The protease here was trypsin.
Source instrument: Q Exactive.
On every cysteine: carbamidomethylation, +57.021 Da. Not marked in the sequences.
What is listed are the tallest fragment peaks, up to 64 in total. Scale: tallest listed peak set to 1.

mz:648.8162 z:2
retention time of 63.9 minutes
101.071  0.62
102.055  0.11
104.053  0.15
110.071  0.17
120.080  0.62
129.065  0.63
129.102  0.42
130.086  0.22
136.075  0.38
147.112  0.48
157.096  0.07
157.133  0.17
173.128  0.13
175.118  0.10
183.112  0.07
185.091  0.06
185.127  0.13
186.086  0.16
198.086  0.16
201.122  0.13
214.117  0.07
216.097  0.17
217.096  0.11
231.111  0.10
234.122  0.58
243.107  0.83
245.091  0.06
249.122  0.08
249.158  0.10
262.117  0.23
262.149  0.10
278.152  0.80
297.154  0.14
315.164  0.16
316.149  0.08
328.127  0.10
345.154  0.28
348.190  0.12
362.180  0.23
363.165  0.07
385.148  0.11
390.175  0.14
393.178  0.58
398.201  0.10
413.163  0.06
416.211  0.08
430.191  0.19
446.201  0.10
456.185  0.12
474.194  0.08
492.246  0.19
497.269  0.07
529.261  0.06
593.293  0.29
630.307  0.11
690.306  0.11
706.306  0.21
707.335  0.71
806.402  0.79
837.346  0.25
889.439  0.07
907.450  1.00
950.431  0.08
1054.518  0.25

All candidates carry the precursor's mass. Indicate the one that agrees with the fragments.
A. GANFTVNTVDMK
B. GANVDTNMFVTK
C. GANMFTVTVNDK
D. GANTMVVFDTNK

Answer: A

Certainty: 99%
Peaks accounted for:
101.071	a2
104.053	Imm-M
120.080	Imm-F
129.065	b2
129.102	y1-H2O
130.086	y1-NH3
147.112	y1
173.128	internal TV-CO
183.112	internal TV-H2O
186.086	internal AN
198.086	internal NT-H2O
201.122	internal TV
214.117	internal VN
216.097	internal NT
231.111	internal FT-H2O
234.122	internal NF-CO
243.107	b3
249.122	internal FT
262.117	internal NF
278.152	y2
297.154	internal TVN-H2O
315.164	internal TVN
316.149	internal TVD
345.154	internal NFT-H2O
348.190	internal FTV
362.180	a4
363.165	internal NFT
390.175	b4
393.178	y3
416.211	internal TVNT
430.191	internal NTVD
474.194	b5-NH3
492.246	y4
593.293	y5
690.306	y6-NH3
707.335	y6
806.402	y7
889.439	y8-H2O
907.450	y8
1054.518	y9